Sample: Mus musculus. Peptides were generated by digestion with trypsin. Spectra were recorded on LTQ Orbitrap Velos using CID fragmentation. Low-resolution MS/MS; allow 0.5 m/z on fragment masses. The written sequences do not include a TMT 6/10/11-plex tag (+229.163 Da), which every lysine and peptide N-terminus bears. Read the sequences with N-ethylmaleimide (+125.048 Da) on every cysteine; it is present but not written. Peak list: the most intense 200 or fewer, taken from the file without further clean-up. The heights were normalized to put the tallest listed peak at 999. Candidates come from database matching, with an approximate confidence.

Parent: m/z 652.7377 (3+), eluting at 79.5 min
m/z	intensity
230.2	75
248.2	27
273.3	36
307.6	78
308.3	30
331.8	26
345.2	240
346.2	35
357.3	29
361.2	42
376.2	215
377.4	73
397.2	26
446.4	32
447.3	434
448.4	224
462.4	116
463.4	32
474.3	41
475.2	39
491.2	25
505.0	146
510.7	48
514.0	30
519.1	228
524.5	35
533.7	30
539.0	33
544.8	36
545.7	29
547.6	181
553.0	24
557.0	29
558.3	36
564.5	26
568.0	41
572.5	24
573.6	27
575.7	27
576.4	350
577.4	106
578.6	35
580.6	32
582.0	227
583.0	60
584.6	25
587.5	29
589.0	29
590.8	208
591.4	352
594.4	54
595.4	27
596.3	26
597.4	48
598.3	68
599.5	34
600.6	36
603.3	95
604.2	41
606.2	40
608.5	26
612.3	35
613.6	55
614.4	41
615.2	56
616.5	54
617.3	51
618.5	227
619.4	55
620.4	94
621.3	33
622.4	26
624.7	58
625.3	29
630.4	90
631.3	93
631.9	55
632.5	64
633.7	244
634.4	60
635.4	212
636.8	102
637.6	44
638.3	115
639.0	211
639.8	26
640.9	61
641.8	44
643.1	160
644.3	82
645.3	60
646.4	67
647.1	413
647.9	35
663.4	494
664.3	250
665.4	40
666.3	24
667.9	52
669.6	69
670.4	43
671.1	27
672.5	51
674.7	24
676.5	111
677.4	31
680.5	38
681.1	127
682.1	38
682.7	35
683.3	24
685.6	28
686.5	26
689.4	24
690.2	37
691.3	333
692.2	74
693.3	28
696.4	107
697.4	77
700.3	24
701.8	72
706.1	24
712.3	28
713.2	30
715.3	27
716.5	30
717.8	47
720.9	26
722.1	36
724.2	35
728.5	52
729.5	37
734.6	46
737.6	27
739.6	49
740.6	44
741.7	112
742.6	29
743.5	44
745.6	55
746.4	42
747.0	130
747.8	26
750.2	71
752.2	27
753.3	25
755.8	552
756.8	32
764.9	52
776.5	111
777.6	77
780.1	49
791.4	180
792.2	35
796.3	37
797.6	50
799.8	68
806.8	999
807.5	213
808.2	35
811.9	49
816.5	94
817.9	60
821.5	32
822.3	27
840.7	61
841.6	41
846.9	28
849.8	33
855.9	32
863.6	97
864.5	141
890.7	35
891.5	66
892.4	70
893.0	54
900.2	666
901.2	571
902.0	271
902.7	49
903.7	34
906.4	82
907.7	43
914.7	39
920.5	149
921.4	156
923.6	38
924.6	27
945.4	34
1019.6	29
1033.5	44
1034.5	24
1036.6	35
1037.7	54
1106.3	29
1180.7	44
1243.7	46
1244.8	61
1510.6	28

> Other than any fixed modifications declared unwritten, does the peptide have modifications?
No, there is none to report.

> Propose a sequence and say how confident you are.
DLRVPLIGSLSEAK
How sure: almost certain, 99%

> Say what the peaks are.
345.2 [b1] | 376.2 [y1] | 377.4 [y1 13C] | 447.3 [y2] | 462.4 [b6 2+] | 519.1 [b7 2+] | 547.6 [b8 2+] | 576.4 [y3] | 577.4 [y3 13C] | 582.0 [b9-H2O 2+] | 590.8 [b9 2+] | 614.4 [b3] | 663.4 [y4] | 664.3 [y4 13C] | 691.3 [b11 2+] | 696.4 [b4-NH3] | 755.8 [b12 2+] | 776.5 [y5] | 791.4 [b13 2+] | 806.8 [y13 2+] | 863.6 [y6] | 906.4 [b6-NH3] | 920.5 [y7] | 923.6 [b6] | 924.6 [b6 13C] | 1033.5 [y8] | 1034.5 [y8 13C] | 1036.6 [b7] | 1180.7 [b9] | 1243.7 [y10]

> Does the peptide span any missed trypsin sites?
1 found, after R3.

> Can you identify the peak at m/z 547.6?
m/z 547.6 is identified as b8 2+, representing the first 8 residues (DLRVPLIG), charge 2+.

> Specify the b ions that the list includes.
b1, b3, b6, b7, b8, b9, b11, b12 and b13.